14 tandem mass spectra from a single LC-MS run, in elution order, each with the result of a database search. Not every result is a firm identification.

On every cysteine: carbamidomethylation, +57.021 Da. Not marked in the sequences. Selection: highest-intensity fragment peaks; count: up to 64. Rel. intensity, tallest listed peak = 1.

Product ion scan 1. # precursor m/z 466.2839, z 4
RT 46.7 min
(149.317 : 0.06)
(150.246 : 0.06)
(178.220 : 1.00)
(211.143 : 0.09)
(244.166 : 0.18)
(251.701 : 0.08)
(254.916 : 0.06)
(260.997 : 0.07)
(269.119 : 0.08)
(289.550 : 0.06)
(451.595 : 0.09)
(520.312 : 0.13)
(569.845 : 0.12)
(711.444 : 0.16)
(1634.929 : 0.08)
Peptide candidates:
1) ATK[GG]VPLVAEKPLKEPK - very likely
Species: Homo sapiens
Order not shown by the fragments: A1-L6, A8-K10, P11-E14, P15-K16
Assigned peaks:
(149.317 : 0.06) none
(150.246 : 0.06) none
(178.220 : 1.00) none
(211.143 : 0.09) none
(244.166 : 0.18) y(2)
(251.701 : 0.08) none
(254.916 : 0.06) none
(260.997 : 0.07) none
(269.119 : 0.08) none
(289.550 : 0.06) none
(451.595 : 0.09) none
(520.312 : 0.13) y(9) 2+
(569.845 : 0.12) y(10) 2+
(711.444 : 0.16) y(6)
(1634.929 : 0.08) none

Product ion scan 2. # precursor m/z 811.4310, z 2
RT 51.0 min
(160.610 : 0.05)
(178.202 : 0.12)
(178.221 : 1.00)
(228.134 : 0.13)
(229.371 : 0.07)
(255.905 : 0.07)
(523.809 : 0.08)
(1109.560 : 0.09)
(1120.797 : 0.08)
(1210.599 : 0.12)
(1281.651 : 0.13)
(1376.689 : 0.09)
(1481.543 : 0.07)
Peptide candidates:
1) GAVIATELK[GG]NNSYK - likely
2) GAVIATELKNNSYK[GG] - long shot
Species: Homo sapiens
Assigned peaks under the best match:
(160.610 : 0.05) none
(178.202 : 0.12) none
(178.221 : 1.00) none
(228.134 : 0.13) b(3)
(229.371 : 0.07) none
(255.905 : 0.07) none
(523.809 : 0.08) none
(1109.560 : 0.09) y(8)
(1120.797 : 0.08) none
(1210.599 : 0.12) y(9)
(1281.651 : 0.13) y(10)
(1376.689 : 0.09) none
(1481.543 : 0.07) none

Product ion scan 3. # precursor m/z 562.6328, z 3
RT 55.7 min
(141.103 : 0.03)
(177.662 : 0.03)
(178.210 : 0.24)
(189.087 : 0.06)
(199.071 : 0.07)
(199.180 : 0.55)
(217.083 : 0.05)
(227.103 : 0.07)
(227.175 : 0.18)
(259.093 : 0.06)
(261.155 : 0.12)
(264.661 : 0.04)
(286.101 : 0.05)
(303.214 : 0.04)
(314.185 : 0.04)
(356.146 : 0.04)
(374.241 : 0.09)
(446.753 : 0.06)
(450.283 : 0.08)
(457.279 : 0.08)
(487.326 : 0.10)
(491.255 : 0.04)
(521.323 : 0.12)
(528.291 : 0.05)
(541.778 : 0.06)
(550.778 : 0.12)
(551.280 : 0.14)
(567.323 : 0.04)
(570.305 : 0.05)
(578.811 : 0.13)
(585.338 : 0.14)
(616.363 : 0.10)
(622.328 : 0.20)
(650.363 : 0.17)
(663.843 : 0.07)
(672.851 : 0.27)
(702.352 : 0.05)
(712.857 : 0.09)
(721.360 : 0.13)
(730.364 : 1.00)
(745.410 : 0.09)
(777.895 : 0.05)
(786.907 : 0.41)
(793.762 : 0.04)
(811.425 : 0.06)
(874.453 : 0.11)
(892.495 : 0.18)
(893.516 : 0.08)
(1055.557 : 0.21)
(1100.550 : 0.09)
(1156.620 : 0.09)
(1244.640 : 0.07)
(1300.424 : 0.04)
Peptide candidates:
1) LLDTSTYK[GG]EAFRK - near certain
Species: Homo sapiens
Order not shown by the fragments: R12-K13
Assigned peaks:
(141.103 : 0.03) none
(177.662 : 0.03) none
(178.210 : 0.24) none
(189.087 : 0.06) int. TS
(199.071 : 0.07) int. DT-H2O
(199.180 : 0.55) a(2)
(217.083 : 0.05) int. DT
(227.103 : 0.07) none
(227.175 : 0.18) b(2)
(259.093 : 0.06) none
(261.155 : 0.12) none
(264.661 : 0.04) none
(286.101 : 0.05) none
(303.214 : 0.04) y(2)
(314.185 : 0.04) none
(356.146 : 0.04) none
(374.241 : 0.09) none
(446.753 : 0.06) y(6) 2+
(450.283 : 0.08) y(3)
(457.279 : 0.08) none
(487.326 : 0.10) none
(491.255 : 0.04) none
(521.323 : 0.12) y(4)
(528.291 : 0.05) y(7) 2+
(541.778 : 0.06) none
(550.778 : 0.12) none
(551.280 : 0.14) none
(567.323 : 0.04) none
(570.305 : 0.05) y(8)-NH3 2+
(578.811 : 0.13) y(8) 2+
(585.338 : 0.14) none
(616.363 : 0.10) none
(622.328 : 0.20) y(9) 2+
(650.363 : 0.17) y(5)
(663.843 : 0.07) y(10)-H2O 2+
(672.851 : 0.27) y(10) 2+
(702.352 : 0.05) none
(712.857 : 0.09) none
(721.360 : 0.13) y(11)-H2O 2+
(730.364 : 1.00) y(11) 2+
(745.410 : 0.09) none
(777.895 : 0.05) y(12)-H2O 2+
(786.907 : 0.41) y(12) 2+
(793.762 : 0.04) none
(811.425 : 0.06) none
(874.453 : 0.11) none
(892.495 : 0.18) y(6)
(893.516 : 0.08) none
(1055.557 : 0.21) y(7)
(1100.550 : 0.09) none
(1156.620 : 0.09) y(8)
(1244.640 : 0.07) none
(1300.424 : 0.04) none

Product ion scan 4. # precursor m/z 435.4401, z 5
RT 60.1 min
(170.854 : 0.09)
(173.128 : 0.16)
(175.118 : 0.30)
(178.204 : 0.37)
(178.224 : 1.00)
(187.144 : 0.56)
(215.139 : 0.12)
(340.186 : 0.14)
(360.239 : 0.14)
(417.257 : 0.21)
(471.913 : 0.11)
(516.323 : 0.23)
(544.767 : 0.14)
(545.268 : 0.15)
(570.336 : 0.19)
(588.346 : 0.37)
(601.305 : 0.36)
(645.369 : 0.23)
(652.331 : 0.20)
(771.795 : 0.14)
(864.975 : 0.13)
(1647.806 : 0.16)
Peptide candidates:
1) TLEHLQLSHDQLLEVK[GG]R - very likely
Species: Homo sapiens
Order not shown by the fragments: T1-L2, E3-L13
Assigned peaks:
(170.854 : 0.09) none
(173.128 : 0.16) none
(175.118 : 0.30) y(1)
(178.204 : 0.37) none
(178.224 : 1.00) none
(187.144 : 0.56) a(2)
(215.139 : 0.12) b(2)
(340.186 : 0.14) none
(360.239 : 0.14) none
(417.257 : 0.21) y(2)
(471.913 : 0.11) none
(516.323 : 0.23) y(3)
(544.767 : 0.14) none
(545.268 : 0.15) none
(570.336 : 0.19) none
(588.346 : 0.37) none
(601.305 : 0.36) none
(645.369 : 0.23) y(4)
(652.331 : 0.20) none
(771.795 : 0.14) none
(864.975 : 0.13) none
(1647.806 : 0.16) none

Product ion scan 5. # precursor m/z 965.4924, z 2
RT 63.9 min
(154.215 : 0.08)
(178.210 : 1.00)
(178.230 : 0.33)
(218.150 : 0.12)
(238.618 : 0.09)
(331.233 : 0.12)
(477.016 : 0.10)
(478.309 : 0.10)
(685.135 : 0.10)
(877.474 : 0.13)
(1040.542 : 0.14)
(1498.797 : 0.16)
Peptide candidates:
1) TSIMSK[GG]QYGNEVFLAK - very likely
Species: Homo sapiens
Order not shown by the fragments: T1-Q7, G9-V12, A15-K16
Assigned peaks:
(154.215 : 0.08) none
(178.210 : 1.00) none
(178.230 : 0.33) none
(218.150 : 0.12) y(2)
(238.618 : 0.09) none
(331.233 : 0.12) y(3)
(477.016 : 0.10) none
(478.309 : 0.10) y(4)
(685.135 : 0.10) none
(877.474 : 0.13) y(8)
(1040.542 : 0.14) y(9)
(1498.797 : 0.16) none

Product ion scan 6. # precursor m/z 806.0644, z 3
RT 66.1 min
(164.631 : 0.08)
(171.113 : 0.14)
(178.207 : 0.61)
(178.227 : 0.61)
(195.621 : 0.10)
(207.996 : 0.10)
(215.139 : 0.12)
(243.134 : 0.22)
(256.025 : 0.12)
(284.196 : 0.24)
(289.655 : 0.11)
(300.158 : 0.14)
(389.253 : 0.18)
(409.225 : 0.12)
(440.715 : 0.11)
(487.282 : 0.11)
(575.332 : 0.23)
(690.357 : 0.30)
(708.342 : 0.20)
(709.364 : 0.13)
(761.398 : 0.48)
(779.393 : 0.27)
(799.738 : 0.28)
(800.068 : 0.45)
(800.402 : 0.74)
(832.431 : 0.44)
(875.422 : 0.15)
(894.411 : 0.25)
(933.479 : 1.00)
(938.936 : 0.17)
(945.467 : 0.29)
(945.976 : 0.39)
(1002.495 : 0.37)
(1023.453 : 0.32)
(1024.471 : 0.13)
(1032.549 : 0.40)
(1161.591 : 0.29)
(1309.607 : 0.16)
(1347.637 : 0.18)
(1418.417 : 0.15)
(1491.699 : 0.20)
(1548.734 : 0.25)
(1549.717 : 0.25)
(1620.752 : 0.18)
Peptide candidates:
1) GILEGAGAGAAGGSDAEVTAADWK[GG]K - near certain
Species: Homo sapiens
Order not shown by the fragments: G1-I2, E4-A11, G13-S14, D15-A16, K24-K25
Assigned peaks:
(164.631 : 0.08) none
(171.113 : 0.14) b(2)
(178.207 : 0.61) none
(178.227 : 0.61) none
(195.621 : 0.10) none
(207.996 : 0.10) none
(215.139 : 0.12) int. LE-CO
(243.134 : 0.22) int. LE
(256.025 : 0.12) none
(284.196 : 0.24) b(3)
(289.655 : 0.11) none
(300.158 : 0.14) int. LEG
(389.253 : 0.18) y(2)
(409.225 : 0.12) none
(440.715 : 0.11) none
(487.282 : 0.11) none
(575.332 : 0.23) y(3)
(690.357 : 0.30) y(4)
(708.342 : 0.20) none
(709.364 : 0.13) none
(761.398 : 0.48) y(5)
(779.393 : 0.27) b(10)-H2O
(799.738 : 0.28) none
(800.068 : 0.45) parent-H2O 3+
(800.402 : 0.74) parent-H2O 3+ iso1
(832.431 : 0.44) y(6)
(875.422 : 0.15) none
(894.411 : 0.25) none
(933.479 : 1.00) y(7)
(938.936 : 0.17) none
(945.467 : 0.29) none
(945.976 : 0.39) none
(1002.495 : 0.37) none
(1023.453 : 0.32) none
(1024.471 : 0.13) none
(1032.549 : 0.40) y(8)
(1161.591 : 0.29) y(9)
(1309.607 : 0.16) none
(1347.637 : 0.18) y(11)
(1418.417 : 0.15) none
(1491.699 : 0.20) y(13)
(1548.734 : 0.25) y(14)
(1549.717 : 0.25) none
(1620.752 : 0.18) none
Looks chimeric with: QLFHPEQLITGKEDAANNYAR, charge 3, m/z 805.74; its peaks: 708.342 y(6) | 894.411 y(8) | 1023.453 y(9) | 1309.607 y(12)

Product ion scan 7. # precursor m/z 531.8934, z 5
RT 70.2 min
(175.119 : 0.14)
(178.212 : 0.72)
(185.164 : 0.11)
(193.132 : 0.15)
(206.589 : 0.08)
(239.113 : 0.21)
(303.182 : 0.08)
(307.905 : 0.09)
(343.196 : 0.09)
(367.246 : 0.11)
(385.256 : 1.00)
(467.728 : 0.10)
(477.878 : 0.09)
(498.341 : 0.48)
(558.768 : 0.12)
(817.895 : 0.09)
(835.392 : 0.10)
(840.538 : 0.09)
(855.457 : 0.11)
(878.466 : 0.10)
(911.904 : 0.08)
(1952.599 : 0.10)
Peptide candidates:
1) THLSLSHNPEQK[GG]GVPTGFILPIR - toss-up
Assigned peaks:
(175.119 : 0.14) y(1)
(178.212 : 0.72) none
(185.164 : 0.11) none
(193.132 : 0.15) y(3) 2+
(206.589 : 0.08) none
(239.113 : 0.21) b(2)
(303.182 : 0.08) none
(307.905 : 0.09) none
(343.196 : 0.09) none
(367.246 : 0.11) y(3)-H2O
(385.256 : 1.00) y(3)
(467.728 : 0.10) none
(477.878 : 0.09) none
(498.341 : 0.48) y(4)
(558.768 : 0.12) b(10) 2+
(817.895 : 0.09) none
(835.392 : 0.10) none
(840.538 : 0.09) none
(855.457 : 0.11) none
(878.466 : 0.10) none
(911.904 : 0.08) none
(1952.599 : 0.10) none

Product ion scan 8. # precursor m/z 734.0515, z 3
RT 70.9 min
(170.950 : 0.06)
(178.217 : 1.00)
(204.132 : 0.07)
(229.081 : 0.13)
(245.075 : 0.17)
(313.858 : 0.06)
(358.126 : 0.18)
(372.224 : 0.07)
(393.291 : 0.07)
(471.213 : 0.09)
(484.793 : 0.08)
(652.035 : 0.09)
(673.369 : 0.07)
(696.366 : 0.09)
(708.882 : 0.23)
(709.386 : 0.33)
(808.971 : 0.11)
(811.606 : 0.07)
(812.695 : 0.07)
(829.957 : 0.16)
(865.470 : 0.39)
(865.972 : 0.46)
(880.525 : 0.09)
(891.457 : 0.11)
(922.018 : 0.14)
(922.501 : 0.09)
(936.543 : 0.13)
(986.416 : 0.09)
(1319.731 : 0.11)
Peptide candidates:
1) [Acetyl]-ADEIAK[GG]AQVARPGGDTIFGK - very likely
Species: Homo sapiens
Order not shown by the fragments: Q8-R11, P12-F18, G19-K20
Assigned peaks:
(170.950 : 0.06) none
(178.217 : 1.00) none
(204.132 : 0.07) y(2)
(229.081 : 0.13) b(2)
(245.075 : 0.17) none
(313.858 : 0.06) none
(358.126 : 0.18) b(3)
(372.224 : 0.07) none
(393.291 : 0.07) none
(471.213 : 0.09) b(4)
(484.793 : 0.08) none
(652.035 : 0.09) none
(673.369 : 0.07) y(13) 2+
(696.366 : 0.09) y(19) 3+
(708.882 : 0.23) y(14) 2+
(709.386 : 0.33) y(14) 2+ iso1
(808.971 : 0.11) none
(811.606 : 0.07) none
(812.695 : 0.07) none
(829.957 : 0.16) y(15) 2+
(865.470 : 0.39) y(16) 2+
(865.972 : 0.46) y(16) 2+ iso1
(880.525 : 0.09) none
(891.457 : 0.11) y(9)
(922.018 : 0.14) y(17) 2+
(922.501 : 0.09) none
(936.543 : 0.13) none
(986.416 : 0.09) none
(1319.731 : 0.11) none

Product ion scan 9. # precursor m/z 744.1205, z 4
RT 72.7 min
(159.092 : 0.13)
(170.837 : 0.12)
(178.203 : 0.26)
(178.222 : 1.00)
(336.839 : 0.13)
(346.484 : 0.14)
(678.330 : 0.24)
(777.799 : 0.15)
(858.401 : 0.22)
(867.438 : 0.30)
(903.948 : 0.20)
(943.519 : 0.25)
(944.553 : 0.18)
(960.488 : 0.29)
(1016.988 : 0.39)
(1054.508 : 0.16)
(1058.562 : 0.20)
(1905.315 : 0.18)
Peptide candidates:
1) FVIHCNSPVWGADK[GG]CEELLEKTVK - long shot
2) FVIHCNSPVWGADKCEELLEK[GG]TVK - long shot
3) FVIHCNSPVWGADKCEELLEKTVK[GG] - long shot
Assigned peaks under the best match:
(159.092 : 0.13) imm W
(170.837 : 0.12) none
(178.203 : 0.26) none
(178.222 : 1.00) none
(336.839 : 0.13) none
(346.484 : 0.14) none
(678.330 : 0.24) none
(777.799 : 0.15) none
(858.401 : 0.22) b(7)
(867.438 : 0.30) y(14) 2+
(903.948 : 0.20) none
(943.519 : 0.25) none
(944.553 : 0.18) none
(960.488 : 0.29) y(15) 2+
(1016.988 : 0.39) none
(1054.508 : 0.16) b(9)
(1058.562 : 0.20) none
(1905.315 : 0.18) none

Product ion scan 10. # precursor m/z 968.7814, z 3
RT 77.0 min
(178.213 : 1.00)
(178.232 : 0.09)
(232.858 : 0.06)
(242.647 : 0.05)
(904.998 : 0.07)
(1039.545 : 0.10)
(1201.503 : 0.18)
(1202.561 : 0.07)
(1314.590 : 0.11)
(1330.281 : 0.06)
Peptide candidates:
1) VEPEVK[GG]DSLGVYCIDAYNETMTEK - toss-up
Assigned peaks:
(178.213 : 1.00) none
(178.232 : 0.09) none
(232.858 : 0.06) none
(242.647 : 0.05) none
(904.998 : 0.07) none
(1039.545 : 0.10) none
(1201.503 : 0.18) y(10)
(1202.561 : 0.07) none
(1314.590 : 0.11) y(11)
(1330.281 : 0.06) none

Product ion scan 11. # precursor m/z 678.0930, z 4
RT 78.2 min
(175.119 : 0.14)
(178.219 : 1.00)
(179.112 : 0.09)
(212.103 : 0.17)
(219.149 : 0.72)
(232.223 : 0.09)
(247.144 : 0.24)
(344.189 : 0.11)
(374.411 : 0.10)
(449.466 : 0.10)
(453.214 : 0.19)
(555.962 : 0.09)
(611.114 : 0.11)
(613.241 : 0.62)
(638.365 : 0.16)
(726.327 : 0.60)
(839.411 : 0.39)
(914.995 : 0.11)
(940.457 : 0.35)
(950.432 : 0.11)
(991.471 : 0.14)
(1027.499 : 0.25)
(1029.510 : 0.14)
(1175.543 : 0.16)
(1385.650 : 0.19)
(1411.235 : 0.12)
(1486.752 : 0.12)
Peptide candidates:
1) FVELVHQQK[GG]TPNFSTLLCYDR - very likely
Species: Homo sapiens
Order not shown by the fragments: F1-V2, E3-T10, P11-F13, Y19-D20
Assigned peaks:
(175.119 : 0.14) y(1)
(178.219 : 1.00) none
(179.112 : 0.09) none
(212.103 : 0.17) int. PN
(219.149 : 0.72) a(2)
(232.223 : 0.09) none
(247.144 : 0.24) b(2)
(344.189 : 0.11) none
(374.411 : 0.10) none
(449.466 : 0.10) none
(453.214 : 0.19) y(3)
(555.962 : 0.09) none
(611.114 : 0.11) none
(613.241 : 0.62) y(4)
(638.365 : 0.16) none
(726.327 : 0.60) y(5)
(839.411 : 0.39) y(6)
(914.995 : 0.11) none
(940.457 : 0.35) y(7)
(950.432 : 0.11) none
(991.471 : 0.14) none
(1027.499 : 0.25) y(8)
(1029.510 : 0.14) none
(1175.543 : 0.16) none
(1385.650 : 0.19) y(11)
(1411.235 : 0.12) none
(1486.752 : 0.12) none

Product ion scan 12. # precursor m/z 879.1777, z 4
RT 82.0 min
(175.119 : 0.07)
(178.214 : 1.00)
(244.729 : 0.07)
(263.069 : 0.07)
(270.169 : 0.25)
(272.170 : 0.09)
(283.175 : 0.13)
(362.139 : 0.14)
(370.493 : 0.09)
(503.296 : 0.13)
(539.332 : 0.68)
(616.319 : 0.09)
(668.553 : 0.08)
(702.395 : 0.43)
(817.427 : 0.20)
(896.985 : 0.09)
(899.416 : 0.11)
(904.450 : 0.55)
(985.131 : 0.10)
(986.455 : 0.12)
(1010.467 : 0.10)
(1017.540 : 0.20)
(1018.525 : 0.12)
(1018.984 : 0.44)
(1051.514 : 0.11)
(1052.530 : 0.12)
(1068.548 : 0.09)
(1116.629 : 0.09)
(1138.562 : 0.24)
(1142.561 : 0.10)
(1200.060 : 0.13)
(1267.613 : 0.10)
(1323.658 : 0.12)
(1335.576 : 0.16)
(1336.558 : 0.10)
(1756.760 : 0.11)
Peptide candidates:
1) FLK[GG]SGDAAIVDM[Oxidation]VPGKPMCVESFSDYPPLGR - very likely
Order not shown by the fragments: F1-K3, S4-A8, V10-D11, M12-V13, P14-V20, F23-S24, P27-G30
Assigned peaks:
(175.119 : 0.07) y(1)
(178.214 : 1.00) none
(244.729 : 0.07) none
(263.069 : 0.07) int. DM[Oxidation]
(270.169 : 0.25) y(5) 2+
(272.170 : 0.09) none
(283.175 : 0.13) int. PGK
(362.139 : 0.14) int. VDM[Oxidation]
(370.493 : 0.09) none
(503.296 : 0.13) b(3)
(539.332 : 0.68) y(5)
(616.319 : 0.09) b(11) 2+
(668.553 : 0.08) none
(702.395 : 0.43) y(6)
(817.427 : 0.20) y(7)
(896.985 : 0.09) none
(899.416 : 0.11) none
(904.450 : 0.55) b(8)
(985.131 : 0.10) none
(986.455 : 0.12) none
(1010.467 : 0.10) y(18)-NH3 2+
(1017.540 : 0.20) b(9)
(1018.525 : 0.12) none
(1018.984 : 0.44) y(18) 2+
(1051.514 : 0.11) y(9)
(1052.530 : 0.12) none
(1068.548 : 0.09) none
(1116.629 : 0.09) none
(1138.562 : 0.24) y(10)
(1142.561 : 0.10) none
(1200.060 : 0.13) none
(1267.613 : 0.10) y(11)
(1323.658 : 0.12) none
(1335.576 : 0.16) none
(1336.558 : 0.10) none
(1756.760 : 0.11) none

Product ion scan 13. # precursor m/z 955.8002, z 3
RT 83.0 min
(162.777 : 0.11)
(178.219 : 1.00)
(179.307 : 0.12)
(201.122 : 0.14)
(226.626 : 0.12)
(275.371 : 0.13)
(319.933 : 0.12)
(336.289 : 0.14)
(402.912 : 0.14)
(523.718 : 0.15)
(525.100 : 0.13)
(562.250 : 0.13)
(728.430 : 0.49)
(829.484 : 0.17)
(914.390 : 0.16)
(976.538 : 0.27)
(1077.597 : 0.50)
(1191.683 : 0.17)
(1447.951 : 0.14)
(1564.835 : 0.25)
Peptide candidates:
1) DLCDGQLEGAEIGSTEITFTPEK[GG]IK - toss-up
Assigned peaks:
(162.777 : 0.11) none
(178.219 : 1.00) none
(179.307 : 0.12) none
(201.122 : 0.14) a(2)
(226.626 : 0.12) none
(275.371 : 0.13) none
(319.933 : 0.12) none
(336.289 : 0.14) none
(402.912 : 0.14) none
(523.718 : 0.15) none
(525.100 : 0.13) none
(562.250 : 0.13) none
(728.430 : 0.49) y(5)
(829.484 : 0.17) y(6)
(914.390 : 0.16) none
(976.538 : 0.27) y(7)
(1077.597 : 0.50) y(8)
(1191.683 : 0.17) none
(1447.951 : 0.14) none
(1564.835 : 0.25) y(13)

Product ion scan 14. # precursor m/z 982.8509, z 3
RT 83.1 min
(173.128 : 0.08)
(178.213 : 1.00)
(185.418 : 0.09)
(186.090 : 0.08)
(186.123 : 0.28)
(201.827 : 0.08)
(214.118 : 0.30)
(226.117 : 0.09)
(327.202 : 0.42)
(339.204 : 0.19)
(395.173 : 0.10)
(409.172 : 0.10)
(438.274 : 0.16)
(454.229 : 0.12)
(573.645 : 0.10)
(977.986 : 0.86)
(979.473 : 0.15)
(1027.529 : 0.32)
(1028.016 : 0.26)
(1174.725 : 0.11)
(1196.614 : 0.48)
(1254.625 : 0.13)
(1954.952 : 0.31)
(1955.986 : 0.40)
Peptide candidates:
1) NVLLDPQLVPGGGASEMAVAHALTEK[GG]SK - toss-up
2) NVLLDPQLVPGGGASEMAVAHALTEKSK[GG] - long shot
Assigned peaks under the best match:
(173.128 : 0.08) none
(178.213 : 1.00) none
(185.418 : 0.09) none
(186.090 : 0.08) none
(186.123 : 0.28) a(2)
(201.827 : 0.08) none
(214.118 : 0.30) b(2)
(226.117 : 0.09) int. PQ
(327.202 : 0.42) b(3)
(339.204 : 0.19) int. PQL
(395.173 : 0.10) none
(409.172 : 0.10) none
(438.274 : 0.16) int. PQLV
(454.229 : 0.12) int. LDPQ
(573.645 : 0.10) none
(977.986 : 0.86) y(19) 2+
(979.473 : 0.15) none
(1027.529 : 0.32) y(20) 2+
(1028.016 : 0.26) none
(1174.725 : 0.11) none
(1196.614 : 0.48) y(23) 2+
(1254.625 : 0.13) none
(1954.952 : 0.31) y(19)
(1955.986 : 0.40) none

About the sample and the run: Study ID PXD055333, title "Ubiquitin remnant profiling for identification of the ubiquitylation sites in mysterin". Material from Homo sapiens was analysed. Recorded for this sample: strain: HEK293T; material: cells; genotype: mysterin ATPase mutant (K2426A/K2775A) overexpression; extract: K-ε-GG ubiquitin remnant peptide enrichment. Peptides were generated by digestion with trypsin. Setup: Orbitrap Fusion Lumos, HCD.